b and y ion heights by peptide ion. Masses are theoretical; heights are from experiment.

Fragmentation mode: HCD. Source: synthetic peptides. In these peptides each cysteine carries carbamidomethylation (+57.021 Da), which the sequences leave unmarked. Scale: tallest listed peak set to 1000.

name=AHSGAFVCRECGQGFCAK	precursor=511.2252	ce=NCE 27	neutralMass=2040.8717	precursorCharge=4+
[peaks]
686.781/1000 y11 2+;
571.262/996 b6;
582.270/906 y5;
736.316/369 y12 2+;
424.194/342 b5;
209.103/241 b2;
666.782/219 b12 2+;
378.181/210 y3;
525.249/195 y4;
558.256/85 b10 2+;
638.271/77 b11 2+;
147.113/74 y1;
218.150/70 y2;
710.329/69 y6;
767.350/67 y7;
353.157/50 b4;
606.766/48 y10 2+;
296.135/47 b3;
263.128/44 y4 2+
//

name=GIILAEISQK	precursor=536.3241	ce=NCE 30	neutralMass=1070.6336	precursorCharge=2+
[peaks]
675.367/1000 y6;
788.451/871 y7;
284.197/433 b3;
901.535/358 y8;
604.330/242 y5;
171.113/213 b2;
362.203/209 y3;
475.287/135 y4;
397.281/54 b4;
451.271/52 y8 2+;
275.171/40 y2;
147.113/39 y1;
597.361/28 b6;
468.318/21 b5;
394.729/21 y7 2+;
710.445/6 b7
//

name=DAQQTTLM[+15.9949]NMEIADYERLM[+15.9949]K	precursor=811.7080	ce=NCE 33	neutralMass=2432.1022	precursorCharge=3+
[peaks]
1041.503/1000 y8;
187.071/867 b2;
315.130/544 b3;
970.466/542 y7;
1154.587/463 y9;
147.113/429 y1;
855.439/428 y6;
1283.630/349 y10;
838.378/278 y13 2+;
995.968/255 y16 2+;
894.920/254 y14 2+;
563.333/132 y4;
443.188/128 b4;
294.148/114 y2;
764.860/105 y12 2+;
945.444/100 y15 2+;
577.797/90 y9 2+;
692.376/81 y5
//

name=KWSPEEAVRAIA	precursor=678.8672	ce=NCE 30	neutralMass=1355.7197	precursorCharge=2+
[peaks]
1042.553/1000 y10;
955.521/843 y9;
1228.632/329 y11;
315.182/261 b2;
402.214/245 b3;
478.264/163 y9 2+;
634.343/140 b11 2+;
729.425/112 y7;
600.383/103 y6;
858.468/67 y8;
521.780/52 y10 2+;
430.277/51 y4;
577.801/41 b10 2+;
529.346/41 y5;
542.283/30 b9 2+;
614.820/25 y11 2+;
628.309/14 b5;
203.139/12 y2;
757.352/12 b6;
828.389/11 b7;
927.457/10 b8;
464.232/5 b8 2+
//

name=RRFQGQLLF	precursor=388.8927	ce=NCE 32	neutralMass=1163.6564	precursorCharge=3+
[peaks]
387.212/1000 b6 2+;
443.754/354 b7 2+;
166.086/351 y1;
773.417/94 b6;
323.183/80 b5 2+;
500.296/64 b8 2+;
886.501/32 b7;
645.358/21 b5;
279.170/19 y2;
294.672/6 b4 2+;
460.278/6 b3;
313.210/6 b2;
852.461/5 y7;
230.643/4 b3 2+
//